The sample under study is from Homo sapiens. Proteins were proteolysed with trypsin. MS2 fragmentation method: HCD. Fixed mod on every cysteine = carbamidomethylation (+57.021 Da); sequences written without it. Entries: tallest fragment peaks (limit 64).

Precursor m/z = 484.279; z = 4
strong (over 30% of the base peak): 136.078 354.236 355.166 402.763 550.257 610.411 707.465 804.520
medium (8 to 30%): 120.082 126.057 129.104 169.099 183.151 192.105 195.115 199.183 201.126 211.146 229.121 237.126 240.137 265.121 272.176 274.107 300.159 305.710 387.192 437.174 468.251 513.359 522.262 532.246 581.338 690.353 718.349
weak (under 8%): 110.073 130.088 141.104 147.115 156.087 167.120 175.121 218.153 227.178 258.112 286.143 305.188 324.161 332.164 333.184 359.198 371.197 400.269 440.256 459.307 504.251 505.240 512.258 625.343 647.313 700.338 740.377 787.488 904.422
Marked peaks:
y1	175.121
y2	272.176
y3	400.269
y4	513.359
y5	610.411
y5++	305.710
y6	707.465
y6++	354.236
y7	804.520
y7++	402.763
y8++	459.307
b2	265.121
b4	437.174
b5	550.257
b6	647.313
b7	718.349
b9	904.422
y7-NH3	787.488
b5-H2O	532.246
b7-H2O	700.338
a2	237.126
a5	522.262
a7	690.353
int(PA-CO)	141.104
int(PP-CO)	167.120
int(PA)	169.099
int(LP-CO)	183.151
int(PP)	195.115
int(LI-CO)	199.183
int(DL-CO)	201.126
int(LP)	211.146
int(LI)	227.178
int(DL)	229.121
int(PAA)	240.137
int(AAD)	258.112
int(TDG)	274.107
int(DGL)	286.143
int(ADL)	300.159
int(PAAD)	355.166
int(AADL)	371.197
int(TDGL)	387.192
int(PAADL)	468.251
int(PAADLI)	581.338
Imm-Y	136.078
Possible sequences:
1) YTDGLPAADLIPPPLKPR (confidence 0.99)
Chemical formula: C90H144N22O25
Theoretical neutral mass: 1933.0673 Da
Intensity explained: 87%
Bonds covered: 14 of 17
Protein match: Interleukin-17 receptor A (IL17RA, Q96F46)
Position in protein: 361-378
Precursor neutral mass: 1933.087 Da
Order taken from the database: Y1-T2, D3-G4, A8-D9